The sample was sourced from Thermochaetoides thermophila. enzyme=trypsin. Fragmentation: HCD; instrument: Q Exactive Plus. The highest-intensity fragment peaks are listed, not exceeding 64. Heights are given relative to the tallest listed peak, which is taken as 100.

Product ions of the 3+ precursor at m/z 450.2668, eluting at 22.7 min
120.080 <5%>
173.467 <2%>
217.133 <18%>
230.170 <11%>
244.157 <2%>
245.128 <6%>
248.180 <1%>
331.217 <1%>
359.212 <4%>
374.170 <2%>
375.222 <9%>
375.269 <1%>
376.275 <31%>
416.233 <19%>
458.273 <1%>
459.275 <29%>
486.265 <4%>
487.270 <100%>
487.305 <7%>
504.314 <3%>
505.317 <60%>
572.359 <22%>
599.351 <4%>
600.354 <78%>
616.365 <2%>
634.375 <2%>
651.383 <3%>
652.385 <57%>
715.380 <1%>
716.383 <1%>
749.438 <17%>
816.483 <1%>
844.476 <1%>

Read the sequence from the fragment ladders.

The neutral mass of the precursor (m/z 450.2668, 3+) is 1347.779 Da.

Beginning at water plus a proton (19.018), read the y ions from the C-terminus:
y1 376.275: +357.257 = K(+229.16)
y2 505.317: +129.042 = E
y3 652.385: +147.068 = F
y4 749.438: +97.053 = P
Subtracting the last y ion from MH+: 599.35 = a stretch that the mass alone does not identify

b ladder (N-terminus first), start = proton (1.007):
b1 359.212: +358.205 = E with the terminal +229.16
b2 416.233: +57.021 = G
b3 487.270: +71.037 = A
b4 600.354: +113.084 = L/I
b6 844.476: +244.122 = possibly F + P, or L/I + M (order not shown)
Gap between the last b ion and the whole peptide (MH+, less water): 486.30 = possibly E + K(+229.16) (order not shown)

(+229.16)-EGALPFEK(+229.16) is the matched peptide, and its calculated mass is 1347.780 Da. Telling L from I takes more than these masses.

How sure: 0.99
Fragment matches: 376.275 [y1]; 505.317 [y2]; 652.385 [y3]; 749.438 [y4]; 375.222 [y4^2]; 359.212 [b1]; 416.233 [b2]; 487.270 [b3]; 600.354 [b4]; 844.476 [b6]; 487.305 [y2-18]; 244.157 [y2-18^2]; 634.375 [y3-18]; 458.273 [y6-18^2]; 331.217 [a1]; 459.275 [a3]; 572.359 [a4]; 816.483 [a6]; 217.133 [internal-PF-28]; 245.128 [internal-PF]; 374.170 [internal-PFE]; 120.080 [imm. F]; 230.170 [cleaved tag]